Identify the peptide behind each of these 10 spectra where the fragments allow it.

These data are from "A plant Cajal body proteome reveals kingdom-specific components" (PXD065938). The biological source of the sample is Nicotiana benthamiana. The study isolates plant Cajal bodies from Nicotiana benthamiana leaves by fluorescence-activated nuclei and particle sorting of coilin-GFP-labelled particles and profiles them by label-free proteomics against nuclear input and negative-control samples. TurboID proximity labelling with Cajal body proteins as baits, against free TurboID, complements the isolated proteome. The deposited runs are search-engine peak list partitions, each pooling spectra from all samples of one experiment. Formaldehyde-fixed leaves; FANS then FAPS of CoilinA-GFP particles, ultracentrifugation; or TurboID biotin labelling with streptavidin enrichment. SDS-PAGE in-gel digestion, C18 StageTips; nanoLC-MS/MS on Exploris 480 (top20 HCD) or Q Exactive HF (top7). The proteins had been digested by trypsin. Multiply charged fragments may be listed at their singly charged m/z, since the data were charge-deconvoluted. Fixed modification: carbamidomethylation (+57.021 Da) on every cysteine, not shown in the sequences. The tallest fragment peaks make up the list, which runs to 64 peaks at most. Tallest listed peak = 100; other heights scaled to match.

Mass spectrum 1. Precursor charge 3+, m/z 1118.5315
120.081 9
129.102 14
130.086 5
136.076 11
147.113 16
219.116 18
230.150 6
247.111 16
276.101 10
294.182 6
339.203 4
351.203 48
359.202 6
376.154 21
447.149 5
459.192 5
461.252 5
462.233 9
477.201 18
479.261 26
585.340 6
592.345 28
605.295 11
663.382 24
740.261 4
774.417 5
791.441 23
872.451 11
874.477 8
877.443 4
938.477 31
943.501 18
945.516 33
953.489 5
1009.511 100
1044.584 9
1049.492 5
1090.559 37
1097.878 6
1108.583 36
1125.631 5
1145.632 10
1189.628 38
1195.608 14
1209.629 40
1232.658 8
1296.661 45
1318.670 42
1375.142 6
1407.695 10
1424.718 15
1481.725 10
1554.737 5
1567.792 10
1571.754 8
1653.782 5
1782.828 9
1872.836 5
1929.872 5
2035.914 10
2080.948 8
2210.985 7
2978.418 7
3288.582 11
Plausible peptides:
* M(ox)VETKPGIAFVEYGDEMQSTVAM(diox)QALQGFK (50%)
* M(ox)VETKPGIAFVEYGDEM(diox)QSTVAMQALQGFK (35%)
* other (15%)
Measured neutral mass: 3352.573 Da
Peaks accounted for for the leading candidate:
120.081 9 F immonium
129.102 14 y1-H2O
130.086 5 y1-NH3
136.076 11 Y immonium
147.113 16 y1
219.116 18 a2
230.150 6 internal TK
247.111 16 b2
276.101 10 n/a
294.182 6 y2
339.203 4 internal PGIA
351.203 48 y3
359.202 6 n/a
376.154 21 b3
447.149 5 n/a
459.192 5 b4-H2O
461.252 5 y4-H2O
462.233 9 y4-NH3
477.201 18 b4
479.261 26 y4
585.340 6 internal PGIAFV
592.345 28 y5
605.295 11 b5
663.382 24 y6
740.261 4 n/a
774.417 5 y7-NH3
791.441 23 y7
872.451 11 b8
874.477 8 n/a
877.443 4 n/a
938.477 31 n/a
943.501 18 n/a
945.516 33 n/a
953.489 5 n/a
1009.511 100 n/a
1044.584 9 n/a
1049.492 5 n/a
1090.559 37 b10
1097.878 6 n/a
1108.583 36 n/a
1125.631 5 b11-CH4SO
1145.632 10 n/a
1189.628 38 b11
1195.608 14 n/a
1209.629 40 n/a
1232.658 8 n/a
1296.661 45 n/a
1318.670 42 b12
1375.142 6 y25++
1407.695 10 n/a
1424.718 15 n/a
1481.725 10 b13
1554.737 5 y14-NH3
1567.792 10 n/a
1571.754 8 y14
1653.782 5 b15
1782.828 9 b16
1872.836 5 y17
1929.872 5 n/a
2035.914 10 y18
2080.948 8 n/a
2210.985 7 n/a
2978.418 7 y27
3288.582 11 n/a

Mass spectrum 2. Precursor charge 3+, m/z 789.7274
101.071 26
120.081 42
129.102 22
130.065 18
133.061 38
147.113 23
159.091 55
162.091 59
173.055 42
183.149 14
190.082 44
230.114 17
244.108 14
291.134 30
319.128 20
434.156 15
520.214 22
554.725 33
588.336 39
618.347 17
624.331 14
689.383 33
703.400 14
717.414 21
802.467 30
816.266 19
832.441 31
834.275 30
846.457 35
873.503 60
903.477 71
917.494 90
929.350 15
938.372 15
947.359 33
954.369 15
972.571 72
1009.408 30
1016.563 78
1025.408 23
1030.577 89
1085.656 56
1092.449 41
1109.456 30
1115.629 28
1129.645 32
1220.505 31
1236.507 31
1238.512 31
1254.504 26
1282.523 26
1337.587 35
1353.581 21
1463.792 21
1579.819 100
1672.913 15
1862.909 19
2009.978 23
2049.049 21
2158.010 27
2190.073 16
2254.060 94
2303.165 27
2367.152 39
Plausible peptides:
* (ac)-FEDNFDATSNVIVAITPTDKK (90%)
Matched intensity: 26%; Backbone bonds with an ion: 10 of 20; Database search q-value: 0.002; Measured neutral mass: 2366.160 Da
Peaks accounted for:
101.071 26 n/a
120.081 42 F immonium
129.102 22 y1-H2O
130.065 18 n/a
133.061 38 n/a
147.113 23 y1
159.091 55 n/a
162.091 59 a1
173.055 42 n/a
183.149 14 n/a
190.082 44 n/a
230.114 17 n/a
244.108 14 n/a
291.134 30 a2
319.128 20 b2
434.156 15 b3
520.214 22 n/a
554.725 33 n/a
588.336 39 y5
618.347 17 n/a
624.331 14 n/a
689.383 33 y6
703.400 14 n/a
717.414 21 n/a
802.467 30 y7
816.266 19 n/a
832.441 31 n/a
834.275 30 n/a
846.457 35 n/a
873.503 60 y8
903.477 71 n/a
917.494 90 n/a
929.350 15 n/a
938.372 15 n/a
947.359 33 n/a
954.369 15 n/a
972.571 72 y9
1009.408 30 n/a
1016.563 78 n/a
1025.408 23 n/a
1030.577 89 n/a
1085.656 56 y10
1092.449 41 n/a
1109.456 30 n/a
1115.629 28 n/a
1129.645 32 n/a
1220.505 31 n/a
1236.507 31 n/a
1238.512 31 n/a
1254.504 26 n/a
1282.523 26 b11
1337.587 35 n/a
1353.581 21 n/a
1463.792 21 n/a
1579.819 100 n/a
1672.913 15 y16
1862.909 19 n/a
2009.978 23 n/a
2049.049 21 y19
2158.010 27 n/a
2190.073 16 n/a
2254.060 94 n/a
2303.165 27 n/a
2367.152 39 n/a

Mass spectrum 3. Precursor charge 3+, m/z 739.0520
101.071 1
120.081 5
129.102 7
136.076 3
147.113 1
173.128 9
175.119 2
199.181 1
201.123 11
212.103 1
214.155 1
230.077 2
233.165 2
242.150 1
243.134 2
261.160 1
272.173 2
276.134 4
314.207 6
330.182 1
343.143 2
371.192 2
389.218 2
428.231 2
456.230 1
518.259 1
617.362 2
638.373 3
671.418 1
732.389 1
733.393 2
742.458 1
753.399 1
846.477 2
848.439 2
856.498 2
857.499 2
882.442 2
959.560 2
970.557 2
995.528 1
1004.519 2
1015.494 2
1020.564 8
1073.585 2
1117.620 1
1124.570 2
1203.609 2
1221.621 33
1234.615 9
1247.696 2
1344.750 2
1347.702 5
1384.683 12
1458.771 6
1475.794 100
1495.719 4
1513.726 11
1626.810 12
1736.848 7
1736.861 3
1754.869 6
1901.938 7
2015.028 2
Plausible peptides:
* SLLFQIEYPEIEDHTKPR (75%)
* other (25%)
Measured neutral mass: 2214.134 Da
Peaks accounted for:
101.071 1 Q immonium
120.081 5 F immonium
129.102 7 n/a
136.076 3 Y immonium
147.113 1 n/a
173.128 9 a2
175.119 2 y1
199.181 1 n/a
201.123 11 b2
212.103 1 n/a
214.155 1 internal QI-CO
230.077 2 n/a
233.165 2 internal LF-CO
242.150 1 internal QI
243.134 2 internal IE
261.160 1 internal LF
272.173 2 y2
276.134 4 internal FQ
314.207 6 b3
330.182 1 n/a
343.143 2 n/a
371.192 2 internal QIE
389.218 2 internal LFQ
428.231 2 n/a
456.230 1 n/a
518.259 1 internal FQIE
617.362 2 n/a
638.373 3 y5
671.418 1 n/a
732.389 1 n/a
733.393 2 n/a
742.458 1 n/a
753.399 1 y6
846.477 2 n/a
848.439 2 n/a
856.498 2 n/a
857.499 2 n/a
882.442 2 y7
959.560 2 n/a
970.557 2 n/a
995.528 1 y8
1004.519 2 n/a
1015.494 2 n/a
1020.564 8 n/a
1073.585 2 n/a
1117.620 1 n/a
1124.570 2 y9
1203.609 2 n/a
1221.621 33 y10
1234.615 9 n/a
1247.696 2 n/a
1344.750 2 n/a
1347.702 5 n/a
1384.683 12 y11
1458.771 6 n/a
1475.794 100 n/a
1495.719 4 y12-H2O
1513.726 11 y12
1626.810 12 y13
1736.848 7 n/a
1736.861 3 y14-H2O
1754.869 6 y14
1901.938 7 y15
2015.028 2 y16

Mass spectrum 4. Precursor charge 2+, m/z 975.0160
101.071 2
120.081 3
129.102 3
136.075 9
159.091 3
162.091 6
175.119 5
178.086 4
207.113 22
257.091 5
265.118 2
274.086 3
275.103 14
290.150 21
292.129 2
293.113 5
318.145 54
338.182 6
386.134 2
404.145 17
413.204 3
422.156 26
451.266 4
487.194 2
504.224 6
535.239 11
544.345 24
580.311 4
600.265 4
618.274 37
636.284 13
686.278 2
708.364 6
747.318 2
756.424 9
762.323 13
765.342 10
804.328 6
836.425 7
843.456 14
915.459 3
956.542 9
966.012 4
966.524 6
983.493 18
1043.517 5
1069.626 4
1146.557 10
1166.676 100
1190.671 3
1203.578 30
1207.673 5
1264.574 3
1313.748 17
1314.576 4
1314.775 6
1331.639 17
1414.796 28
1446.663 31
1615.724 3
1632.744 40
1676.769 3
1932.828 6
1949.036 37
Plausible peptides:
* (ac)-YSEITFPILSPDPATKK (85%)
* other (15%)
Matched intensity: 51%; Backbone bonds with an ion: 10 of 16; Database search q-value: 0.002; Measured neutral mass: 1948.017 Da
Peaks accounted for:
101.071 2 n/a
120.081 3 F immonium
129.102 3 y1-H2O
136.075 9 Y immonium
159.091 3 n/a
162.091 6 n/a
175.119 5 n/a
178.086 4 a1
207.113 22 n/a
257.091 5 n/a
265.118 2 a2
274.086 3 n/a
275.103 14 b2-H2O
290.150 21 n/a
292.129 2 n/a
293.113 5 b2
318.145 54 n/a
338.182 6 n/a
386.134 2 n/a
404.145 17 b3-H2O
413.204 3 internal LSPD
422.156 26 b3
451.266 4 n/a
487.194 2 n/a
504.224 6 n/a
535.239 11 b4
544.345 24 y5
580.311 4 n/a
600.265 4 n/a
618.274 37 b5-H2O
636.284 13 b5
686.278 2 n/a
708.364 6 n/a
747.318 2 n/a
756.424 9 y7
762.323 13 n/a
765.342 10 b6-H2O
804.328 6 n/a
836.425 7 n/a
843.456 14 y8
915.459 3 n/a
956.542 9 y9
966.012 4 prec-H2O++
966.524 6 n/a
983.493 18 n/a
1043.517 5 n/a
1069.626 4 y10
1146.557 10 n/a
1166.676 100 y11
1190.671 3 n/a
1203.578 30 n/a
1207.673 5 n/a
1264.574 3 n/a
1313.748 17 y12
1314.576 4 n/a
1314.775 6 n/a
1331.639 17 n/a
1414.796 28 y13
1446.663 31 n/a
1615.724 3 n/a
1632.744 40 n/a
1676.769 3 n/a
1932.828 6 n/a
1949.036 37 prec

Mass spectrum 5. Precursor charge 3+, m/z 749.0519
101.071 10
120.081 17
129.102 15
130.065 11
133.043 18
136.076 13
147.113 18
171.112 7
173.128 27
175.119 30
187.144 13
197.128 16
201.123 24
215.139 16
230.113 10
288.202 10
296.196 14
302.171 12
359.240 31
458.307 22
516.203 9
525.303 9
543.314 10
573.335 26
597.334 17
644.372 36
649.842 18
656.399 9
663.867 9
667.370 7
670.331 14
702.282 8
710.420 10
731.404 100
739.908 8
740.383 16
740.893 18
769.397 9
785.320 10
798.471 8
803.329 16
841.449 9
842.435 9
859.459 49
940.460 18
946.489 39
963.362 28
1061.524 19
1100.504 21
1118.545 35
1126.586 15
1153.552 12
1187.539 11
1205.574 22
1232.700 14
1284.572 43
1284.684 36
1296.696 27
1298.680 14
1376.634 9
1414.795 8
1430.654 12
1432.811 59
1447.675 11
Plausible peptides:
* ITVTQLAAAGNSGN(deam)SQSADVALR (99%)
Matched intensity: 54%; Backbone bonds with an ion: 17 of 22; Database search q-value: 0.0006; Measured neutral mass: 2244.134 Da
Peaks accounted for:
101.071 10 Q immonium
120.081 17 n/a
129.102 15 n/a
130.065 11 n/a
133.043 18 n/a
136.076 13 n/a
147.113 18 n/a
171.112 7 internal VA
173.128 27 internal TV-CO
175.119 30 y1
187.144 13 a2
197.128 16 b2-H2O
201.123 24 internal TV
215.139 16 b2
230.113 10 internal TQ
288.202 10 y2
296.196 14 b3-H2O
302.171 12 internal TVT
359.240 31 y3
458.307 22 y4
516.203 9 n/a
525.303 9 b5-H2O
543.314 10 b5
573.335 26 y5
597.334 17 n/a
644.372 36 y6
649.842 18 n/a
656.399 9 b6
663.867 9 n/a
667.370 7 n/a
670.331 14 n/a
702.282 8 n/a
710.420 10 n/a
731.404 100 y7
739.908 8 n/a
740.383 16 n/a
740.893 18 n/a
769.397 9 n/a
785.320 10 n/a
798.471 8 b8
803.329 16 n/a
841.449 9 y8-H2O
842.435 9 y8-NH3
859.459 49 y8
940.460 18 n/a
946.489 39 y9
963.362 28 n/a
1061.524 19 y10
1100.504 21 n/a
1118.545 35 y11
1126.586 15 n/a
1153.552 12 n/a
1187.539 11 n/a
1205.574 22 y12
1232.700 14 n/a
1284.572 43 n/a
1284.684 36 n/a
1296.696 27 n/a
1298.680 14 n/a
1376.634 9 y14
1414.795 8 n/a
1430.654 12 y15-NH3
1432.811 59 n/a
1447.675 11 y15

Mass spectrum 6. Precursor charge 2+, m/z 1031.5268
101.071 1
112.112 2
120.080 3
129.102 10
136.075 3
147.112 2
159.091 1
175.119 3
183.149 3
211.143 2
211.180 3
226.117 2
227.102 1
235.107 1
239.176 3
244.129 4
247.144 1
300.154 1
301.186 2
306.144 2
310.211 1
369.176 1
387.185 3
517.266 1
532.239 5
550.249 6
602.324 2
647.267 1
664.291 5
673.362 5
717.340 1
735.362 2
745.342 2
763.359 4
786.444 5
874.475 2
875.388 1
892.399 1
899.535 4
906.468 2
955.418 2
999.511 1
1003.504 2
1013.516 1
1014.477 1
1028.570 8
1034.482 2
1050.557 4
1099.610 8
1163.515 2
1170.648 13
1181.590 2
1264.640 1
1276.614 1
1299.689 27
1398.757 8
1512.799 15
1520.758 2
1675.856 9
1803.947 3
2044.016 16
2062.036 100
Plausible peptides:
* (fo)-TEKYNVEAAEILANEALR (65%)
* T(fo)EKYNVEAAEILANEALR (15%)
* TEK(fo)YNVEAAEILANEALR (10%)
Measured neutral mass: 2061.039 Da
Peaks accounted for for the leading candidate:
101.071 1 n/a
112.112 2 n/a
120.080 3 n/a
129.102 10 n/a
136.075 3 Y immonium
147.112 2 n/a
159.091 1 n/a
175.119 3 y1
183.149 3 n/a
211.143 2 n/a
211.180 3 n/a
226.117 2 n/a
227.102 1 n/a
235.107 1 n/a
239.176 3 n/a
244.129 4 n/a
247.144 1 n/a
300.154 1 internal VEA
301.186 2 n/a
306.144 2 n/a
310.211 1 n/a
369.176 1 b3-H2O
387.185 3 b3
517.266 1 n/a
532.239 5 b4-H2O
550.249 6 b4
602.324 2 y5
647.267 1 b5-NH3
664.291 5 b5
673.362 5 y6
717.340 1 n/a
735.362 2 a6
745.342 2 b6-H2O
763.359 4 b6
786.444 5 y7
874.475 2 n/a
875.388 1 b7-NH3
892.399 1 b7
899.535 4 y8
906.468 2 n/a
955.418 2 n/a
999.511 1 n/a
1003.504 2 n/a
1013.516 1 n/a
1014.477 1 n/a
1028.570 8 y9
1034.482 2 b9
1050.557 4 n/a
1099.610 8 y10
1163.515 2 b10
1170.648 13 y11
1181.590 2 n/a
1264.640 1 n/a
1276.614 1 b11
1299.689 27 y12
1398.757 8 y13
1512.799 15 y14
1520.758 2 n/a
1675.856 9 y15
1803.947 3 y16
2044.016 16 n/a
2062.036 100 prec

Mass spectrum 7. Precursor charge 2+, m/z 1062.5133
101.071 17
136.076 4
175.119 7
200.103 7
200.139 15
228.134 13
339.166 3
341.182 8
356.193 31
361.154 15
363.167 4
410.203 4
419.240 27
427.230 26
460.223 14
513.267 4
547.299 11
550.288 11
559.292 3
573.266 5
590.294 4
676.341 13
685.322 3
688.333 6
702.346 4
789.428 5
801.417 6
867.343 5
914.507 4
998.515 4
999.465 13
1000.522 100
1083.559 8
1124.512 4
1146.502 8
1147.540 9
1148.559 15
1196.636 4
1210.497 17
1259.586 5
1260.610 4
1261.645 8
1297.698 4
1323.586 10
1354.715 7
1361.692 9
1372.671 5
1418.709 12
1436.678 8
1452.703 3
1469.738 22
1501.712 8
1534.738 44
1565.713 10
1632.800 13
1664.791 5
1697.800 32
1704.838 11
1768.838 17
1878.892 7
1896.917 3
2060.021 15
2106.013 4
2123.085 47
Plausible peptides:
* NLQAYN(deam)GTLMPNIEQNFR (90%)
Matched intensity: 34%; Backbone bonds with an ion: 7 of 17; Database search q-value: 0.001; Measured neutral mass: 2123.012 Da
Peaks accounted for:
101.071 17 Q immonium
136.076 4 Y immonium
175.119 7 y1
200.103 7 n/a
200.139 15 a2
228.134 13 b2
339.166 3 b3-NH3
341.182 8 n/a
356.193 31 b3
361.154 15 n/a
363.167 4 internal QAY
410.203 4 b4-NH3
419.240 27 n/a
427.230 26 b4
460.223 14 n/a
513.267 4 n/a
547.299 11 n/a
550.288 11 n/a
559.292 3 n/a
573.266 5 b5-NH3
590.294 4 b5
676.341 13 n/a
685.322 3 n/a
688.333 6 n/a
702.346 4 n/a
789.428 5 n/a
801.417 6 n/a
867.343 5 n/a
914.507 4 n/a
998.515 4 n/a
999.465 13 n/a
1000.522 100 n/a
1083.559 8 n/a
1124.512 4 n/a
1146.502 8 n/a
1147.540 9 n/a
1148.559 15 y9
1196.636 4 n/a
1210.497 17 n/a
1259.586 5 n/a
1260.610 4 n/a
1261.645 8 y10
1297.698 4 n/a
1323.586 10 n/a
1354.715 7 n/a
1361.692 9 n/a
1372.671 5 n/a
1418.709 12 n/a
1436.678 8 n/a
1452.703 3 n/a
1469.738 22 n/a
1501.712 8 n/a
1534.738 44 y13
1565.713 10 n/a
1632.800 13 n/a
1664.791 5 n/a
1697.800 32 y14
1704.838 11 n/a
1768.838 17 y15
1878.892 7 y16-H2O
1896.917 3 y16
2060.021 15 n/a
2106.013 4 n/a
2123.085 47 n/a

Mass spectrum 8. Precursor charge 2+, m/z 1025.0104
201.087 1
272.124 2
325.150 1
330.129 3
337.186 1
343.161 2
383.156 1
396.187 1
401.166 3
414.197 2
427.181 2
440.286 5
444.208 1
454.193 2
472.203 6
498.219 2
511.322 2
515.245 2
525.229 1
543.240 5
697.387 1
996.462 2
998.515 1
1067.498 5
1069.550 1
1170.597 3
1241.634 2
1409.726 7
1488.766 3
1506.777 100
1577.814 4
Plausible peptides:
* AAEEAAPPAAAATAEPAEAP(ox)VK (20%)
* AAEEAAPPAAAATAEP(ox)AEAPVK (20%)
* other (60%)
Measured neutral mass: 2048.006 Da
Peaks accounted for for the leading candidate:
201.087 1 internal AE
272.124 2 b3
325.150 1 n/a
330.129 3 internal AEE
337.186 1 internal AAPP
343.161 2 n/a
383.156 1 b4-H2O
396.187 1 n/a
401.166 3 b4
414.197 2 n/a
427.181 2 internal EPAE
440.286 5 n/a
444.208 1 a5
454.193 2 b5-H2O
472.203 6 b5
498.219 2 n/a
511.322 2 n/a
515.245 2 a6
525.229 1 b6-H2O
543.240 5 b6
697.387 1 n/a
996.462 2 n/a
998.515 1 n/a
1067.498 5 n/a
1069.550 1 n/a
1170.597 3 y12
1241.634 2 y13
1409.726 7 y15
1488.766 3 y16-H2O
1506.777 100 y16
1577.814 4 y17

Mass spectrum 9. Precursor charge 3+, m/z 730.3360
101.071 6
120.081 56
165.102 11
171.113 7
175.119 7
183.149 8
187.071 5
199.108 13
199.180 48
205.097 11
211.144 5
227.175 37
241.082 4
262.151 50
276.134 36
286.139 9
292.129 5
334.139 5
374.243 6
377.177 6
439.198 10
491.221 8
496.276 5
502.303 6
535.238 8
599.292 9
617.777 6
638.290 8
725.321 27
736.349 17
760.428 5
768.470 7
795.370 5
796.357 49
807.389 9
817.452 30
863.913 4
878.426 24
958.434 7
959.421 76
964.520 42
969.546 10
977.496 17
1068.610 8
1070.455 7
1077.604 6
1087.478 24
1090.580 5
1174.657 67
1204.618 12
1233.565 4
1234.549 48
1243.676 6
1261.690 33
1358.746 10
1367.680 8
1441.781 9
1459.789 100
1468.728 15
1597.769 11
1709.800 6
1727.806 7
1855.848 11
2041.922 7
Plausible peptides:
* FGQ(deam)EEETYNIVAAHGYFGR (98%)
Matched intensity: 21%; Backbone bonds with an ion: 15 of 18; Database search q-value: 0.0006; Measured neutral mass: 2187.986 Da
Peaks accounted for:
101.071 6 n/a
120.081 56 F immonium
165.102 11 n/a
171.113 7 n/a
175.119 7 y1
183.149 8 n/a
187.071 5 n/a
199.108 13 n/a
199.180 48 n/a
205.097 11 b2
211.144 5 n/a
227.175 37 n/a
241.082 4 n/a
262.151 50 n/a
276.134 36 n/a
286.139 9 n/a
292.129 5 n/a
334.139 5 b3
374.243 6 n/a
377.177 6 n/a
439.198 10 n/a
491.221 8 n/a
496.276 5 n/a
502.303 6 n/a
535.238 8 n/a
599.292 9 y5
617.777 6 n/a
638.290 8 n/a
725.321 27 n/a
736.349 17 y6
760.428 5 n/a
768.470 7 n/a
795.370 5 n/a
796.357 49 n/a
807.389 9 y7
817.452 30 n/a
863.913 4 y15++
878.426 24 y8
958.434 7 n/a
959.421 76 n/a
964.520 42 n/a
969.546 10 n/a
977.496 17 y9
1068.610 8 n/a
1070.455 7 n/a
1077.604 6 n/a
1087.478 24 n/a
1090.580 5 y10
1174.657 67 n/a
1204.618 12 y11
1233.565 4 n/a
1234.549 48 n/a
1243.676 6 n/a
1261.690 33 n/a
1358.746 10 n/a
1367.680 8 y12
1441.781 9 n/a
1459.789 100 n/a
1468.728 15 y13
1597.769 11 y14
1709.800 6 y15-NH3
1727.806 7 n/a
1855.848 11 y16
2041.922 7 y18

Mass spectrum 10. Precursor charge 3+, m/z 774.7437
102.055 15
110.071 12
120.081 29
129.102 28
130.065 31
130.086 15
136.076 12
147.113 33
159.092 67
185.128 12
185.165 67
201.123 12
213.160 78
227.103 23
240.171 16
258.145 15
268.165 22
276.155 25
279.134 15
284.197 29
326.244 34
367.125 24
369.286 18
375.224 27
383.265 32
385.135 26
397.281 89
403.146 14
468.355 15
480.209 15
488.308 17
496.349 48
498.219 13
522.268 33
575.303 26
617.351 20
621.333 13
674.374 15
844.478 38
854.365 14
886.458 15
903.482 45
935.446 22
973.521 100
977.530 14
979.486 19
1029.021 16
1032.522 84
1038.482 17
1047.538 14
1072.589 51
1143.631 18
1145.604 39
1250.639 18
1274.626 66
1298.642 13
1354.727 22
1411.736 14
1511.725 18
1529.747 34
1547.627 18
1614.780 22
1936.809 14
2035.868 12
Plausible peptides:
* VILAVEGNDGPNAVENLQ(deam)IVEK (95%)
Matched intensity: 48%; Backbone bonds with an ion: 15 of 21; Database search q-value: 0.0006; Measured neutral mass: 2321.209 Da
Peaks accounted for:
102.055 15 E immonium
110.071 12 n/a
120.081 29 n/a
129.102 28 y1-H2O
130.065 31 n/a
130.086 15 y1-NH3
136.076 12 n/a
147.113 33 y1
159.092 67 n/a
185.128 12 internal LA
185.165 67 a2
201.123 12 n/a
213.160 78 b2
227.103 23 n/a
240.171 16 n/a
258.145 15 y2-H2O
268.165 22 n/a
276.155 25 y2
279.134 15 n/a
284.197 29 internal LAV
326.244 34 b3
367.125 24 n/a
369.286 18 a4
375.224 27 y3
383.265 32 n/a
385.135 26 n/a
397.281 89 b4
403.146 14 n/a
468.355 15 a5
480.209 15 n/a
488.308 17 y4
496.349 48 b5
498.219 13 n/a
522.268 33 n/a
575.303 26 n/a
617.351 20 y5
621.333 13 n/a
674.374 15 n/a
844.478 38 y7
854.365 14 n/a
886.458 15 n/a
903.482 45 n/a
935.446 22 n/a
973.521 100 y8
977.530 14 n/a
979.486 19 n/a
1029.021 16 n/a
1032.522 84 n/a
1038.482 17 n/a
1047.538 14 b11-H2O
1072.589 51 y9
1143.631 18 y10
1145.604 39 n/a
1250.639 18 b13
1274.626 66 n/a
1298.642 13 n/a
1354.727 22 y12
1411.736 14 y13
1511.725 18 n/a
1529.747 34 n/a
1547.627 18 n/a
1614.780 22 n/a
1936.809 14 n/a
2035.868 12 n/a